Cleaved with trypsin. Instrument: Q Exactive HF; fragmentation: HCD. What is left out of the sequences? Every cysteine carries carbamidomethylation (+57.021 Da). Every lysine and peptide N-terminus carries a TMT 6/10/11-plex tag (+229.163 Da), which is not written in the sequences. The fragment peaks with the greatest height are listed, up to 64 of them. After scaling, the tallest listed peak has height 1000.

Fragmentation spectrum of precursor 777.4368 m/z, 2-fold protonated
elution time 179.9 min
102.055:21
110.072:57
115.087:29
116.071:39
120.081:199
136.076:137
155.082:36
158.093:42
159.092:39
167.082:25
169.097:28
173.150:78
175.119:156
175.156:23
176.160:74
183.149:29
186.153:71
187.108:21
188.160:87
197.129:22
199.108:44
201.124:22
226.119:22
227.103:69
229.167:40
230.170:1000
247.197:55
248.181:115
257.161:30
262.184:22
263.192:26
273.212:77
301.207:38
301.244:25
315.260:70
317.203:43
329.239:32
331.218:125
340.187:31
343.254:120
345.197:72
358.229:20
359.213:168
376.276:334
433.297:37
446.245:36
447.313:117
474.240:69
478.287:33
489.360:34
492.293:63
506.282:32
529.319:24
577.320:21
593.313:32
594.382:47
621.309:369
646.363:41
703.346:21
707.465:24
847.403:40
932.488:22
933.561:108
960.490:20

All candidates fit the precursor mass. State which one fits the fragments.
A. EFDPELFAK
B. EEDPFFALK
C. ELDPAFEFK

Final answer: A, EFDPELFAK.

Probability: 0.99
Identified fragments:
- 376.276: y1
- 447.313: y2
- 594.382: y3
- 707.465: y4
- 933.561: y6
- 359.213: b1
- 506.282: b2
- 621.309: b3
- 847.403: b5
- 960.490: b6
- 331.218: a1
- 478.287: a2
- 593.313: a3
- 932.488: a6
- 340.187: int PEL
- 102.055: imm(E)
- 120.081: imm(F)
- 230.170: tag ion